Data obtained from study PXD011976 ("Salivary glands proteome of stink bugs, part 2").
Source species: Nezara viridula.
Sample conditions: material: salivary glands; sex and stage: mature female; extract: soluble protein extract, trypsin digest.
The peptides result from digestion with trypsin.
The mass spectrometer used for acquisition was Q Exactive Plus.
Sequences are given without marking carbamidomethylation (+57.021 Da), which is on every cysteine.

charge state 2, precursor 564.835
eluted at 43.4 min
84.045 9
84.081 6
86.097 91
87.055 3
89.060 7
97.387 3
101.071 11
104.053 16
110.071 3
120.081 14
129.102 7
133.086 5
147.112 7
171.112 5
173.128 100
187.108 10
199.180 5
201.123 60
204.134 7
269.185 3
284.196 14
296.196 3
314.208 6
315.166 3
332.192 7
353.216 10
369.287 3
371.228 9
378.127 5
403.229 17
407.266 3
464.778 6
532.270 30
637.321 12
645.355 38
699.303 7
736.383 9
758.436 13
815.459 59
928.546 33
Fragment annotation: y1 +K = 147.112, y2 +G = 204.134, y3 +Q = 332.192, y4 +A = 403.229, y5 +E = 532.270, y6 +I = 645.355, y7 +L = 758.436, y8 +G = 815.459, y9 +L = 928.546, y9++ = 464.778, b2 +SI = 201.123, b3 +L = 314.208, b4 +G = 371.228, y1-H2O = 129.102, y2-NH3 = 187.108, y3-NH3 = 315.166, b3-H2O = 296.196, b4-H2O = 353.216, a2 = 173.128, int(LG) = 171.112, int(ILG) = 284.196, E-H2O immonium = 84.045, K-NH3 immonium = 84.081, L/I immonium = 86.097, Q immonium = 101.071
Leading candidate: SILGLIEAQGK (0.99)
PTMs: none
Calculated mass: 1127.6550 Da
Explained intensity: 85%
Species: Nezara viridula
Precursor neutral mass: 1127.655 Da